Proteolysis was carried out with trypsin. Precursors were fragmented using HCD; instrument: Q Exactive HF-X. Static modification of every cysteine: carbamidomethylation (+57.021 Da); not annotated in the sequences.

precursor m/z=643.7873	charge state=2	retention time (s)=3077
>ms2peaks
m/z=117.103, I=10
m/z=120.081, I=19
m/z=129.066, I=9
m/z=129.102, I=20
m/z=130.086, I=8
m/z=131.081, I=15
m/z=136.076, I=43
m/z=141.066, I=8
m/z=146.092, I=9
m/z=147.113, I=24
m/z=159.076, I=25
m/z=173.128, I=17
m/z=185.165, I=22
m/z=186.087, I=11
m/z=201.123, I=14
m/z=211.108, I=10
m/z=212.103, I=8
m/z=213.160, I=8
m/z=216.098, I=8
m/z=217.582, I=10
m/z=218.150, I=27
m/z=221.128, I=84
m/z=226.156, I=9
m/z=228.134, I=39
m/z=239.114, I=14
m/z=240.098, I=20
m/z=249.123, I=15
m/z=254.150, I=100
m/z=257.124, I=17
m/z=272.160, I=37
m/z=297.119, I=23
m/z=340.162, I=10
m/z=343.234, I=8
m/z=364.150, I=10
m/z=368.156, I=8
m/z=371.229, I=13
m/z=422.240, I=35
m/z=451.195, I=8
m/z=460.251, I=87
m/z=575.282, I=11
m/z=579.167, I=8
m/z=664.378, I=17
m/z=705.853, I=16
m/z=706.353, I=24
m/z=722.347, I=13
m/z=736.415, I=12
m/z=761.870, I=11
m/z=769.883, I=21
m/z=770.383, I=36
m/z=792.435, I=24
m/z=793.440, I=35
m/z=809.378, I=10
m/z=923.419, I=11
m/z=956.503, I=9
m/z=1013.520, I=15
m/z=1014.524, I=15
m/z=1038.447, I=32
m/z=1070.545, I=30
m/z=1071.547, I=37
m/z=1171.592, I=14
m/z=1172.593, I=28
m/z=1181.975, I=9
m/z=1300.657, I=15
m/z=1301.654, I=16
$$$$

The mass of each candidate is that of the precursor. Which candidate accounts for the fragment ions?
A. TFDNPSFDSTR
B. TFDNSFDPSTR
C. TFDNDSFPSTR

B, that is, TFDNSFDPSTR. Matched b and y ions by option: 5 for A, 8 for B and 6 for C.

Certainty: 99%
Assigned peaks: 120.08 is Imm-F; 221.13 is a2; 249.12 is b2; 364.15 is b3; 460.25 is y4; 575.28 is y5; 722.35 is y6; 809.38 is y7; 923.42 is y8; 1038.45 is y9